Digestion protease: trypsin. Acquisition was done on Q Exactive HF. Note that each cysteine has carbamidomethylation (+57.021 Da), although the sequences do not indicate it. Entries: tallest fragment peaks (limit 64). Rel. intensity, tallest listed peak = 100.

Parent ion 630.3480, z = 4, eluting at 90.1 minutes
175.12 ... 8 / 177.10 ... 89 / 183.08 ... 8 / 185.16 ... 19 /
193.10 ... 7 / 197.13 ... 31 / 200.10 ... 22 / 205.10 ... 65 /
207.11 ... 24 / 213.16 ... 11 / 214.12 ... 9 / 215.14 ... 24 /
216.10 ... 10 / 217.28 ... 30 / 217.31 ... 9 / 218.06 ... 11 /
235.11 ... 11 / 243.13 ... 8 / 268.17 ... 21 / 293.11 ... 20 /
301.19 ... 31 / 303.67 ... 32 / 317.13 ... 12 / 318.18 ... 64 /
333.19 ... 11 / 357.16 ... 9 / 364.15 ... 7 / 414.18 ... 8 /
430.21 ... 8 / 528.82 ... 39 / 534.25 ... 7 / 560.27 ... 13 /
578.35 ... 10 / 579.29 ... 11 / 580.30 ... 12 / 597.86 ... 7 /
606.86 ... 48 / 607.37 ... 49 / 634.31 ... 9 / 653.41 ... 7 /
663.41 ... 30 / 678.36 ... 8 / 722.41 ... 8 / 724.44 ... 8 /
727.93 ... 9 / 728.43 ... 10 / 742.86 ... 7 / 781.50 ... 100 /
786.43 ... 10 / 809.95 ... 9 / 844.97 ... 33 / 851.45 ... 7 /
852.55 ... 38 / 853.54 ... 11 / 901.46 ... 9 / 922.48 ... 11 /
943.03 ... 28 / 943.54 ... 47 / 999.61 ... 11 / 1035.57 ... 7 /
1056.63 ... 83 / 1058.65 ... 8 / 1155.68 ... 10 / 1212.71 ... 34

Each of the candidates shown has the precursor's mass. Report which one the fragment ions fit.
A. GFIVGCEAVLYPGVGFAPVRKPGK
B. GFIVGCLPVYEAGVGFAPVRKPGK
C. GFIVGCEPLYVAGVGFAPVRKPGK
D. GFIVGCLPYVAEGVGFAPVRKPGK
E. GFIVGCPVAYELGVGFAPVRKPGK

E (GFIVGCPVAYELGVGFAPVRKPGK). b and y ions matched in the spectrum: 14 for A, 14 for B, 14 for C, 14 for D and 18 for E.

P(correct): 99%
Explained peaks:
* 177.10 = a2
* 185.16 = internal-IV-CO
* 197.13 = internal-PV
* 205.10 = b2
* 207.11 = internal-AY-CO
* 213.16 = internal-IV
* 214.12 = internal-GVG
* 215.14 = internal-EL-CO
* 218.06 = internal-GC
* 235.11 = internal-AY
* 243.13 = internal-EL
* 268.17 = internal-PVA
* 293.11 = internal-YE
* 301.19 = y3
* 317.13 = internal-VGC
* 318.18 = b3
* 357.16 = internal-CPV
* 364.15 = internal-AYE
* 414.18 = internal-VGCP
* 430.21 = internal-IVGC
* 528.82 = y10++
* 560.27 = internal-PVAYE
* 578.35 = y11++
* 606.86 = y12++
* 607.37 = y12++ isotope
* 634.31 = b6
* 663.41 = y13++
* 727.93 = y14++
* 728.43 = y14++ isotope
* 781.50 = y7
* 844.97 = y16++
* 852.55 = y8
* 901.46 = b9
* 943.03 = y18++
* 943.54 = y18++ isotope
* 999.61 = y9
* 1056.63 = y10
* 1155.68 = y11
* 1212.71 = y12